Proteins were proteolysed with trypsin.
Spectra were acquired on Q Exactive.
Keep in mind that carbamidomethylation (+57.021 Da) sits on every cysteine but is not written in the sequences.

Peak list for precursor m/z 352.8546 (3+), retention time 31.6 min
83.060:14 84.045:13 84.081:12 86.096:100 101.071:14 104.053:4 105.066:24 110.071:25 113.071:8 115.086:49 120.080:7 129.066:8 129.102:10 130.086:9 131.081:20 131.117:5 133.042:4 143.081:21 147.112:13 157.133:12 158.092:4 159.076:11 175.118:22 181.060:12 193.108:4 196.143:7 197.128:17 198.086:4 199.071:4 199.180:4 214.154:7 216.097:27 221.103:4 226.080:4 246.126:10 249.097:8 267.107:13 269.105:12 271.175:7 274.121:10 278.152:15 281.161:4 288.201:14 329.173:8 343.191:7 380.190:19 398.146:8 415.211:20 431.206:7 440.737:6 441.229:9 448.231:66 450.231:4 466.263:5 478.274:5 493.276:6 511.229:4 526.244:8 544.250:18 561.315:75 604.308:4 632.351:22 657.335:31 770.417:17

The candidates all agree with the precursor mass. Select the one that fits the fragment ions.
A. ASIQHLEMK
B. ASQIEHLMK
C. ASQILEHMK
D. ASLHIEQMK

Candidate C: ASQILEHMK. b and y ions that find a matching peak: 5 for A, 6 for B, 8 for C and 3 for D.

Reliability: 99%
Matched peaks: 147.11 = y1, 278.15 = y2, 415.21 = y3, 544.25 = y4, 657.34 = y5, 329.17 = y5^2, 770.42 = y6, 159.08 = b2, 129.10 = y1-H2O, 130.09 = y1-NH3, 526.24 = y4-H2O, 440.74 = y7-H2O^2, 441.23 = y7-NH3^2, 131.08 = a2, 380.19 = LEH internal, 398.15 = EHM internal, 493.28 = ILEH internal, 511.23 = LEHM internal, 84.05 = imm(E-H2O), 84.08 = imm(K-NH3), 86.10 = imm(L/I), 101.07 = imm(Q), 104.05 = imm(M), 110.07 = imm(H)